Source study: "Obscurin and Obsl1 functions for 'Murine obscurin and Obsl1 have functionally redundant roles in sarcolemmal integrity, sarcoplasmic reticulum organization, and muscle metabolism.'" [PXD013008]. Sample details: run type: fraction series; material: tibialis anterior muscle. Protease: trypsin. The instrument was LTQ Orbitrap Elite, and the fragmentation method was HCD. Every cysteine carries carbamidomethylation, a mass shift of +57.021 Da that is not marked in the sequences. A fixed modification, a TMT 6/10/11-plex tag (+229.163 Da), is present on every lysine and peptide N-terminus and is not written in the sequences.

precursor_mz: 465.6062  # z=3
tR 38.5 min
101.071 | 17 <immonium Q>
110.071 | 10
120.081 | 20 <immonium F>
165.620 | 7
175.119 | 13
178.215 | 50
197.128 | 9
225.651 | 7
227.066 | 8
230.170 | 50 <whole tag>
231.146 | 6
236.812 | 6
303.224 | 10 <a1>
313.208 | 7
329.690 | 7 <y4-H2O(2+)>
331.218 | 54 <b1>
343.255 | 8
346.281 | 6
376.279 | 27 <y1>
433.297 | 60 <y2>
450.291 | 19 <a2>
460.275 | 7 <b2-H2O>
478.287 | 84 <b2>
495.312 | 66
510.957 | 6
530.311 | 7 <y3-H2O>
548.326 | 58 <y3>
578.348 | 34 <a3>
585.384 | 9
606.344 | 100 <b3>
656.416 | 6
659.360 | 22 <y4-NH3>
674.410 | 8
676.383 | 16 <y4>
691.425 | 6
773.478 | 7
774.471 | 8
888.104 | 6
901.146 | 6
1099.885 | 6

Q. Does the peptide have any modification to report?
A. No reportable modification.

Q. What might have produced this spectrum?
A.
1) TFQIQDGK: 99%

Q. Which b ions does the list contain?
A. b1, b2 and b3.

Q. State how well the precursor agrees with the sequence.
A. Expected m/z 465.6063; deviation -0.2 ppm.